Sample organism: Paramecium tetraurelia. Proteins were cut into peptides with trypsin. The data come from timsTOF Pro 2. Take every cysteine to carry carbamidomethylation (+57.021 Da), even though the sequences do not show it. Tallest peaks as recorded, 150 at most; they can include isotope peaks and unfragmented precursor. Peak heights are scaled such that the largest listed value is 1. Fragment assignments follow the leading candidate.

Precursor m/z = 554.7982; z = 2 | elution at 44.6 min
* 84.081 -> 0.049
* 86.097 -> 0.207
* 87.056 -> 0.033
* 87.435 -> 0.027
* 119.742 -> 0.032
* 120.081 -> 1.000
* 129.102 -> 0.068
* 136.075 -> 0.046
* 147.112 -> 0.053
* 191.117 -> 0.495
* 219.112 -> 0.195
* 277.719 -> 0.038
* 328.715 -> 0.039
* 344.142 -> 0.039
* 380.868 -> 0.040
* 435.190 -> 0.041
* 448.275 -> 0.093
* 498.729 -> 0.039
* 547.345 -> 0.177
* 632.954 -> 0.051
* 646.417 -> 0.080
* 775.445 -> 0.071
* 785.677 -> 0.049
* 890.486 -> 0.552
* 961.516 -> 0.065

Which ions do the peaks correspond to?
[(84.081, "immonium K-NH3"), (86.097, "immonium L/I"), (120.081, "immonium F"), (129.102, "y1-H2O"), (147.112, "y1"), (191.117, "a2"), (219.112, "b2"), (344.142, "int(DEV)"), (448.275, "y4"), (547.345, "y5"), (646.417, "y6"), (775.445, "y7"), (890.486, "y8"), (961.516, "y9")]

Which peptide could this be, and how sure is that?
1) FADEVVSTIK: secure, 99%

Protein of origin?
Ketoreductase domain-containing protein (GSPATT00006270001, A0C4Q4), residues 53 to 62.

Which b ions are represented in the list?
b2.

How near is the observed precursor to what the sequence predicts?
m/z (calc) = 554.7979; error = +0.6 ppm.

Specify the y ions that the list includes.
y1, y4, y5, y6, y7, y8 and y9.